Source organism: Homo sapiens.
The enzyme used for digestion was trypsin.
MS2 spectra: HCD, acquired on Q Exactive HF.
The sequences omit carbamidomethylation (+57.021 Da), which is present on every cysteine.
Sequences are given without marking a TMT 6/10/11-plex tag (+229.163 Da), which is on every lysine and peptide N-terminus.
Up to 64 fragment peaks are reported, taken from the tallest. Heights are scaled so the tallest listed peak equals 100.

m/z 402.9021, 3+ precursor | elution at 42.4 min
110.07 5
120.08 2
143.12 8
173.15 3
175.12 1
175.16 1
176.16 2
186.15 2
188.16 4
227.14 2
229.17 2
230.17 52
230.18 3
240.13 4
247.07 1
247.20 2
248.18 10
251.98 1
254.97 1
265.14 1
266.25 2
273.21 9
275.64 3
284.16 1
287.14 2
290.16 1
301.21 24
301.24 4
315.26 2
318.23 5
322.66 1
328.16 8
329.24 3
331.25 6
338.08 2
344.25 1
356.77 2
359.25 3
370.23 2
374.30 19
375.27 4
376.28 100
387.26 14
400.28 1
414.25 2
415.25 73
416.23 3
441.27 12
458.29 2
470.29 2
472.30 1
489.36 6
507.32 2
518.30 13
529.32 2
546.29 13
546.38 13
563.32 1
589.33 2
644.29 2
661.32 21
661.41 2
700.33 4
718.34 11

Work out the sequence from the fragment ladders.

The precursor has m/z 402.9021 and charge 3+, which gives a neutral mass of 1205.684 Da.

y series read C-terminus first; origin at water plus a proton (19.018):
y1 376.28: +357.26 = K(+229.16)
y2 489.36: +113.08 = L/I
y3 546.38: +57.02 = G
y4 661.41: +115.03 = D
Last y ion to MH+: 545.28 = a gap that fits C(+57.02) + R, after taking off the terminal +229.16 (order open)

b ladder, starting at 1.007 for a proton, read from the N-terminus:
b1 301.21: +300.20 = A with the terminal +229.16
b2 415.25: +114.04 = N
b3 546.29: +131.04 = M
b4 661.32: +115.03 = D
b5 718.34: +57.02 = G
Beyond the last b ion, up to the whole peptide (MH+, less water): 470.34 = a gap that fits K(+229.16) + L/I (order open)

The match is the peptide ANMDGLK. Its calculated mass is 1205.684 Da. The ladders do not distinguish L from I.

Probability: 99%
Ions assigned: 230.17 is cleaved tag, 247.07 is MD internal, 273.21 is a1, 301.21 is b1, 359.25 is y1-NH3, 376.28 is y1, 387.26 is a2, 415.25 is b2, 489.36 is y2, 518.30 is a3, 546.29 is b3, 546.38 is y3, 644.29 is b4-NH3, 661.32 is b4, 661.41 is y4, 700.33 is b5-H2O, 718.34 is b5